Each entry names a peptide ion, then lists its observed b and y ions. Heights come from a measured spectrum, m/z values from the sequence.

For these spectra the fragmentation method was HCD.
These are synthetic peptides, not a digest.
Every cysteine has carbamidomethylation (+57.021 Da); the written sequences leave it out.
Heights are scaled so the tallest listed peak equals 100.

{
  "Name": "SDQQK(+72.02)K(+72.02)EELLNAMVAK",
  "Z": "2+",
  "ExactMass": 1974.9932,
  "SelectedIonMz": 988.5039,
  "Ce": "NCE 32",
  "mz_array": [147.1128, 203.0663, 218.1499, 317.2183, 331.1248, 448.2588, 459.1834, 519.2960, 633.3389, 659.2995, 746.4229, 759.4158, 764.8781, 830.3984, 859.5070, 944.9879, 1117.5007, 1117.5922, 1230.5848, 1317.7083, 1517.8243, 1528.7489, 1645.8829],
  "intensity_array": [49, 18, 83, 46, 45, 30, 41, 19, 54, 43, 54, 2, 4, 4, 51, 2, 6, 100, 5, 52, 25, 5, 4],
  "label": ["y_1", "b_2", "y_2", "y_3", "b_3", "y_4", "b_4", "y_5", "y_6", "b_5", "y_7", "y_12^2+", "b_12^2+", "b_13^2+", "y_8", "y_15^2+", "b_8", "y_10", "b_9", "y_11", "y_12", "b_12", "y_13"]
}

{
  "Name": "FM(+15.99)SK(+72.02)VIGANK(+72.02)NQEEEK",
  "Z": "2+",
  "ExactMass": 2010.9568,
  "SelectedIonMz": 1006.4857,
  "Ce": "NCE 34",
  "mz_array": [147.1128, 295.1111, 405.1980, 582.2592, 976.4582, 1090.5011, 1218.5597, 1331.6438, 1430.7122],
  "intensity_array": [18, 49, 24, 28, 26, 30, 100, 62, 25],
  "label": ["y_1", "b_2", "y_3", "b_4", "y_7", "y_8", "y_10", "y_11", "y_12"]
}

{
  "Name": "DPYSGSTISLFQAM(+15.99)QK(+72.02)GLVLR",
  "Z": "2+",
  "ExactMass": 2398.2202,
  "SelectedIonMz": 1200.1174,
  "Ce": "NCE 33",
  "mz_array": [175.1190, 213.0870, 288.2030, 376.1503, 387.2714, 463.1823, 500.3555, 520.2038, 557.3770, 607.2358, 708.2835, 757.4930, 821.3676, 885.5516, 908.3996, 1021.4836, 1032.5870, 1103.6241, 1231.6827, 1378.7511, 1491.8352, 1578.8672, 1691.9513],
  "intensity_array": [100, 68, 64, 65, 45, 30, 12, 57, 73, 20, 24, 49, 22, 43, 12, 17, 30, 54, 55, 75, 39, 79, 21],
  "label": ["y_1", "b_2", "y_2", "b_3", "y_3", "b_4", "y_4", "b_5", "y_5", "b_6", "b_7", "y_6", "b_8", "y_7", "b_9", "b_10", "y_8", "y_9", "y_10", "y_11", "y_12", "y_13", "y_14"]
}

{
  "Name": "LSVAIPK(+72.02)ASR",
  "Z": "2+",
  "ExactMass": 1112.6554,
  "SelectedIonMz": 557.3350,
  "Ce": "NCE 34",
  "mz_array": [175.1190, 201.1234, 262.1510, 300.1918, 315.6821, 333.1881, 371.2289, 372.2242, 484.3130, 533.3042, 630.3569, 743.4410, 814.4781, 913.5466, 1000.5786],
  "intensity_array": [7, 11, 1, 10, 12, 1, 18, 3, 1, 2, 100, 20, 35, 16, 9],
  "label": ["y_1", "b_2", "y_2", "b_3", "y_5^2+", "y_3", "b_4", "y_6^2+", "b_5", "y_4", "y_5", "y_6", "y_7", "y_8", "y_9"]
}

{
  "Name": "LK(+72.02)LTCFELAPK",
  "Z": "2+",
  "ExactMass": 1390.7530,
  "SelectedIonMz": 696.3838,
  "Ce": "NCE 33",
  "mz_array": [147.1128, 244.1656, 314.2074, 315.2027, 427.2915, 428.2867, 528.3392, 557.3293, 688.3698, 704.3978, 864.4284],
  "intensity_array": [13, 64, 100, 28, 17, 16, 3, 8, 3, 11, 3],
  "label": ["y_1", "y_2", "b_2", "y_3", "b_3", "y_4", "b_4", "y_5", "b_5", "y_6", "y_7"]
}

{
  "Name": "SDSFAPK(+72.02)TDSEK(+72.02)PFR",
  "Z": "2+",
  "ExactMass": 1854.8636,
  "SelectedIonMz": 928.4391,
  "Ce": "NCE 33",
  "mz_array": [175.1190, 203.0663, 290.0983, 419.2401, 437.1667, 508.2038, 619.3562, 626.3144, 674.8408, 710.3594, 748.3988, 835.4308, 950.4578, 1051.5055, 1251.6216, 1348.6743, 1419.7114],
  "intensity_array": [7, 8, 12, 19, 2, 4, 8, 2, 34, 3, 3, 19, 12, 33, 11, 100, 13],
  "label": ["y_1", "b_2", "b_3", "y_3", "b_4", "b_5", "y_4", "y_9^2+", "y_10^2+", "y_11^2+", "y_5", "y_6", "y_7", "y_8", "y_9", "y_10", "y_11"]
}

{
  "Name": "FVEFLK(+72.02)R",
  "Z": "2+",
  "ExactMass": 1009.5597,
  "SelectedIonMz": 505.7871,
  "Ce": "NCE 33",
  "mz_array": [175.1190, 247.1441, 375.2350, 376.1867, 488.3191, 635.3875, 764.4301, 863.4985],
  "intensity_array": [26, 17, 9, 4, 13, 33, 100, 13],
  "label": ["y_1", "b_2", "y_2", "b_3", "y_3", "y_4", "y_5", "y_6"]
}

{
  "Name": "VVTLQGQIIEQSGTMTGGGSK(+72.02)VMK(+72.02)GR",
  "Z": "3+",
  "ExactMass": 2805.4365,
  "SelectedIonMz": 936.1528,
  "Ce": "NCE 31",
  "mz_array": [175.1190, 199.1441, 232.1404, 300.1918, 413.2758, 432.2565, 475.2604, 541.3344, 560.7926, 563.2970, 598.3559, 611.3164, 662.3654, 726.4145, 727.3605, 799.3873, 839.4985, 862.4815, 863.4166, 949.5135, 952.5826, 1006.5350, 1041.0220, 1063.5564, 1081.6252, 1105.0511, 1120.5779, 1122.5807, 1133.5619, 1209.6837, 1221.6256, 1352.6661, 1453.7137, 1510.7352, 1597.7672],
  "intensity_array": [52, 49, 100, 54, 12, 78, 1, 15, 9, 73, 17, 23, 75, 30, 13, 1, 36, 17, 2, 21, 15, 34, 19, 52, 7, 27, 91, 20, 3, 5, 71, 27, 13, 10, 2],
  "label": ["y_1", "b_2", "y_2", "b_3", "b_4", "y_3", "y_7^2+", "b_5", "y_10^2+", "y_4", "b_6", "y_11^2+", "y_5", "b_7", "y_13^2+", "y_15^2+", "b_8", "y_6", "y_16^2+", "y_7", "b_9", "y_8", "y_19^2+", "y_9", "b_10", "y_20^2+", "y_10", "b_22^2+", "y_21^2+", "b_11", "y_11", "y_12", "y_13", "y_14", "y_15"]
}

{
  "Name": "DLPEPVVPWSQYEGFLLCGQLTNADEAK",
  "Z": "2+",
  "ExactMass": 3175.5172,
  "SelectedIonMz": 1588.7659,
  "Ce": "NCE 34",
  "mz_array": [218.1499, 229.1183, 326.1711, 347.1925, 455.2137, 462.2195, 533.2566, 552.2664, 647.2995, 651.3348, 748.3472, 750.4033, 861.4312, 989.4898, 1046.5112, 1206.5419, 1214.0679, 1319.6260, 1432.7101, 1579.7784, 1636.7999, 1765.8425],
  "intensity_array": [19, 23, 52, 26, 51, 46, 50, 23, 47, 36, 98, 67, 69, 14, 74, 98, 21, 100, 40, 21, 46, 22],
  "label": ["y_2", "b_2", "b_3", "y_3", "b_4", "y_4", "y_5", "b_5", "y_6", "b_6", "y_7", "b_7", "y_8", "y_9", "y_10", "y_11", "y_21^2+", "y_12", "y_13", "y_14", "y_15", "y_16"]
}

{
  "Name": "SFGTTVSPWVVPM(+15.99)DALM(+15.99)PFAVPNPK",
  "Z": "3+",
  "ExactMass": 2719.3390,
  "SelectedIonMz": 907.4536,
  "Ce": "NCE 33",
  "mz_array": [147.1128, 228.1343, 235.1077, 244.1656, 292.1292, 358.2085, 393.1768, 435.2476, 455.2613, 494.2245, 508.7653, 554.3297, 593.2930, 625.3668, 680.3250, 772.4352, 780.3835, 829.9177, 869.4880, 963.4570, 1016.5234, 1062.5255, 1129.6074, 1161.5939, 1315.6715, 1559.7596],
  "intensity_array": [13, 7, 12, 44, 5, 6, 6, 7, 100, 2, 5, 17, 4, 15, 2, 9, 15, 3, 85, 2, 13, 7, 8, 8, 3, 9],
  "label": ["y_1", "y_4^2+", "b_2", "y_2", "b_3", "y_3", "b_4", "y_8^2+", "y_4", "b_5", "y_9^2+", "y_5", "b_6", "y_6", "b_7", "y_7", "y_14^2+", "y_15^2+", "y_8", "b_9", "y_9", "b_10", "y_10", "b_11", "y_12", "y_14"]
}

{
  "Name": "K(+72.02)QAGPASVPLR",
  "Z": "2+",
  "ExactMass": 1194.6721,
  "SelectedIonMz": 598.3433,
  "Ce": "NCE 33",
  "mz_array": [175.1190, 288.2030, 329.1819, 370.2267, 385.2558, 398.7374, 400.2191, 457.2405, 484.3242, 498.2853, 571.3562, 625.3304, 642.3933, 712.3624, 739.4461, 796.4676, 811.4308, 867.5047, 995.5632],
  "intensity_array": [5, 1, 29, 1, 18, 1, 16, 3, 5, 1, 7, 1, 3, 1, 27, 47, 1, 100, 13],
  "label": ["y_1", "y_2", "b_2", "y_7^2+", "y_3", "y_8^2+", "b_3", "b_4", "y_4", "y_10^2+", "y_5", "b_6", "y_6", "b_7", "y_7", "y_8", "b_8", "y_9", "y_10"]
}

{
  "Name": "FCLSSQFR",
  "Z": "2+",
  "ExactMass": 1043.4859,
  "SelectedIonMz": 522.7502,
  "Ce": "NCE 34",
  "mz_array": [175.1190, 308.1064, 322.1874, 449.2160, 508.2224, 537.2780, 624.3100, 737.3940, 897.4247],
  "intensity_array": [31, 25, 5, 4, 3, 16, 70, 100, 23],
  "label": ["y_1", "b_2", "y_2", "y_7^2+", "b_4", "y_4", "y_5", "y_6", "y_7"]
}